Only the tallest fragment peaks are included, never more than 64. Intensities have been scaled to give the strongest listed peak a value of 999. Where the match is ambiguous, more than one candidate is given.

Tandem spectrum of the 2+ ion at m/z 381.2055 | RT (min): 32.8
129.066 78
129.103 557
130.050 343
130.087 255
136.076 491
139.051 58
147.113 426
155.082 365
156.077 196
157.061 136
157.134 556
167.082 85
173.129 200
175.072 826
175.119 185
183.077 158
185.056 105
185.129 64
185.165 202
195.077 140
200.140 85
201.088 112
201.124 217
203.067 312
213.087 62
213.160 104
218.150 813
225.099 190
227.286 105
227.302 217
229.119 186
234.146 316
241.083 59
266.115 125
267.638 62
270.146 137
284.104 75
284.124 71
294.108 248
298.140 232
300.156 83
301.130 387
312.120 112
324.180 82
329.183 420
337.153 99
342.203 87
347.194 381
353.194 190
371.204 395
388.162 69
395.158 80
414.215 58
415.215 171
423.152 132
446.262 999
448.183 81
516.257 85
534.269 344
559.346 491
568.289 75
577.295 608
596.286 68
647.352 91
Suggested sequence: DSLVEAK
Confidence in the match: highly likely
Runners-up: none in contention
PTMs: none | Calculated mass: 760.3967 Da | Precursor error: -0.3 ppm | Explained intensity: 44% | Bonds covered: 5 of 6 | Neutral mass: 760.396 Da | Stretches of unproven order: D1-S2
Peak labels:
129.103: y(1)-H2O
130.087: y(1)-NH3
147.113: y(1)
175.072: a(2)
185.056: b(2)-H2O
200.140: y(2)-H2O
201.124: y(2)-NH3
203.067: b(2)
218.150: y(2)
298.140: b(3)-H2O
300.156: internal VEA
329.183: y(3)-H2O
342.203: internal LVE
347.194: y(3)
415.215: b(4)
446.262: y(4)
559.346: y(5)

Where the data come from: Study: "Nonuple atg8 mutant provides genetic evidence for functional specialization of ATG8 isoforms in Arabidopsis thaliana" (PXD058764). Derived from Arabidopsis thaliana. Sample details: strain: Col-0; material: seedlings, 7-day-old; extract: streptavidin pull-down of biotinylated proteins, on-bead trypsin digest. The digest was prepared with trypsin. Which instrument and fragmentation? Orbitrap Exploris 480 and HCD.